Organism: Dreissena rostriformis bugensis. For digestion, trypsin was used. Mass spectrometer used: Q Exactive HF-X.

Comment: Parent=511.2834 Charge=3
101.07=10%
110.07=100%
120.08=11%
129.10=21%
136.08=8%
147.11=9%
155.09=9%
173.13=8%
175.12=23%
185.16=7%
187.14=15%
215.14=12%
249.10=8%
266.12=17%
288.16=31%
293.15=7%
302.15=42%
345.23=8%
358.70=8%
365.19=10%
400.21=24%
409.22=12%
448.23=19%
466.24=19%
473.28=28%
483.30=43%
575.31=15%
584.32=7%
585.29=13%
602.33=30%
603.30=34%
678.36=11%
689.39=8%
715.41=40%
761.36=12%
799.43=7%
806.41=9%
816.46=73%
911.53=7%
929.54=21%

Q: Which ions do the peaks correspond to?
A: 175.12 y1, 345.23 y3, 473.28 y4, 602.33 y5, 715.41 y6, 816.46 y7, 929.54 y8, 266.12 b2, 365.19 b3, 466.24 b4, 603.30 b5, 302.15 b5^2, 358.70 b6^2, 409.22 b7^2, 911.53 y8-H2O, 249.10 b2-NH3, 448.23 b4-H2O, 585.29 b5-H2O, 293.15 b5-H2O^2, 400.21 b7-H2O^2, 575.31 a5, 187.14 int. IT-CO, 215.14 int. IT, 101.07 imm Q, 110.07 imm H

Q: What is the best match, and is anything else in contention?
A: HQVTHITLEQGIR
Estimated probability: 0.99